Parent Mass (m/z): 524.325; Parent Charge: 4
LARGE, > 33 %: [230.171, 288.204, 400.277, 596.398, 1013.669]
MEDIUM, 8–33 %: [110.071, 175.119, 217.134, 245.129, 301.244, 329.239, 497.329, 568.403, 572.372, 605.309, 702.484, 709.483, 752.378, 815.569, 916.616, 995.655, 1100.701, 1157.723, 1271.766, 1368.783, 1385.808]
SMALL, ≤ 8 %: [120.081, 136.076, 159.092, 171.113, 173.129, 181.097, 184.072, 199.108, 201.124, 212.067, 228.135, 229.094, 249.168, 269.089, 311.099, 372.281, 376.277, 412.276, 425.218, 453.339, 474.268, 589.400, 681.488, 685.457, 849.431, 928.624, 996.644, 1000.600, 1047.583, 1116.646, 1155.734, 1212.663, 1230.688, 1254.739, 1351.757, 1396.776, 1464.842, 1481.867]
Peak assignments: 175.119 (y1), 589.400 (y3), 702.484 (y4), 815.569 (y5), 916.616 (y6), 1013.669 (y7), 1100.701 (y8), 1157.723 (y9), 1271.766 (y10), 1385.808 (y11), 329.239 (b1), 400.277 (b2), 497.329 (b3), 596.398 (b4), 709.483 (b5), 572.372 (y3-NH3), 685.457 (y4-NH3), 995.655 (y7-H2O), 996.644 (y7-NH3), 1254.739 (y10-NH3), 1368.783 (y11-NH3), 1481.867 (y12-NH3), 301.244 (a1), 372.281 (a2), 568.403 (a4), 681.488 (a5), 171.113 (int. LG), 181.097 (int. PT-H2O), 199.108 (int. PT), 228.135 (int. IN), 229.094 (int. NN), 230.171 (cleaved tag)
Assignment: [TMT6plex]-VAPVINNGSPTILGK[TMT6plex]R (0.99)
Mods: a TMT 6/10/11-plex tag on the N-terminus and a TMT 6/10/11-plex tag on K15
Chemical formula: C88[13C]8H166N24[15N]2O25
Explained intensity: 73%
Cleavages seen: 14 of 15
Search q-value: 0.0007
Protein: Metastasis-associated protein MTA1 (MTA1, Q13330)
Residues: 568-583
Measured neutral mass: 2093.271 Da
Residues whose order the peaks leave open: G14-K15

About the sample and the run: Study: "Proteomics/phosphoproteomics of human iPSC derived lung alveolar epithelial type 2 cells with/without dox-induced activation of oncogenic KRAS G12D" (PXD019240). The sample was obtained from Homo sapiens. Sample details: strain: iPSC line with NKX2-1 GFP and SFTPC tdTomato reporters; material: iPSC-derived alveolar epithelial type 2 cells; genotype: doxycycline-inducible KRAS G12D in AAVS1; extract: whole proteome; tmt mix: doxycycline vs vehicle. Proteins were cut into peptides with trypsin. The instrument in this experiment was Q Exactive HF-X. Fragment m/z values are singly charged equivalents where a charge could be assigned, and as recorded otherwise.